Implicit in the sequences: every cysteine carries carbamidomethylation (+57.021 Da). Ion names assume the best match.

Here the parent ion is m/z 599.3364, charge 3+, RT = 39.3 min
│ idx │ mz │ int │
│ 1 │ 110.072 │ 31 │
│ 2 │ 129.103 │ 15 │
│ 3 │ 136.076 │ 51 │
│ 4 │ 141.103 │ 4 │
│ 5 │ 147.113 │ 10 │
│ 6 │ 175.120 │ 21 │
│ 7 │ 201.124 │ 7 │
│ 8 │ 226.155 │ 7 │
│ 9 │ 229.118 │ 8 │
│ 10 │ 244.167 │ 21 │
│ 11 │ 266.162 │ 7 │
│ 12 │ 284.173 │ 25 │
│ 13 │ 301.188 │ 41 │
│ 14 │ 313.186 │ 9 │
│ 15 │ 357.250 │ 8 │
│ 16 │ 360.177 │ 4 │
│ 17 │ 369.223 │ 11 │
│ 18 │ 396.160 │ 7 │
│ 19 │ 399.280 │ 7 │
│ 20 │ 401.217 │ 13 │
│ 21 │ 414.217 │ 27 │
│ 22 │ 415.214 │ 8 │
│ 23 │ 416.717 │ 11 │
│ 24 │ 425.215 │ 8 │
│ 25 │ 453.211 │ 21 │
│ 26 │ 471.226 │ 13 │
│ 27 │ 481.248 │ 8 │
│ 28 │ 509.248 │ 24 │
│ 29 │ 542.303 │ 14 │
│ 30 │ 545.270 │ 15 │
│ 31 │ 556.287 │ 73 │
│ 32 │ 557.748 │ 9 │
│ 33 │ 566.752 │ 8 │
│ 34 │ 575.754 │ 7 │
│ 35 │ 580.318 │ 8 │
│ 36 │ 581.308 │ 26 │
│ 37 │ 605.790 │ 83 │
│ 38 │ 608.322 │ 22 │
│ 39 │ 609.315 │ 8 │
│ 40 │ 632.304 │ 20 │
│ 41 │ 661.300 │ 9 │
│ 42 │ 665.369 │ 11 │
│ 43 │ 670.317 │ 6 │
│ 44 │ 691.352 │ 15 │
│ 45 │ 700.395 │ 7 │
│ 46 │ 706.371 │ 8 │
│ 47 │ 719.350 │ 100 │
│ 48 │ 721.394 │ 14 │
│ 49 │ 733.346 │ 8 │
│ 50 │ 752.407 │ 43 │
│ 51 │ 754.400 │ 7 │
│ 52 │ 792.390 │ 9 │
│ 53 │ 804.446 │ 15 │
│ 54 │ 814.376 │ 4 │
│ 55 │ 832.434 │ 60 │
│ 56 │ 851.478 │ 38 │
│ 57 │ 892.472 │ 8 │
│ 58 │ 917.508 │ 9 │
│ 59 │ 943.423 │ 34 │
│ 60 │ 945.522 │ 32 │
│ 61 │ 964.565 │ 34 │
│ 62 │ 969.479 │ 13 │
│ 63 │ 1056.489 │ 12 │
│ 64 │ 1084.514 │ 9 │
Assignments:
y1	147.113
y2	244.167
y3	357.250
y6	665.369
y7	752.407
y8	851.478
y9	964.565
b5	556.287
b6	719.350
b6^2	360.177
b7	832.434
b7^2	416.717
b8	945.522
y1-18	129.103
y2-18	226.155
a6	691.352
H immonium	110.072
Y immonium	136.076
Sequence: RAEAQYLLVSNGHLPK
How sure: near certain, 99%
Runners-up: none in contention
PTMs: none; Monoisotopic mass: 1794.9741 Da; Mass error: +7.4 ppm; Share of listed intensity explained: 46%; Protein's organism: Homo sapiens; Observed mass: 1794.987 Da; Order not fixed by the main ion series: R1-Q5, N11-H13

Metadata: The sample is from Homo sapiens. Fragmentation used: HCD.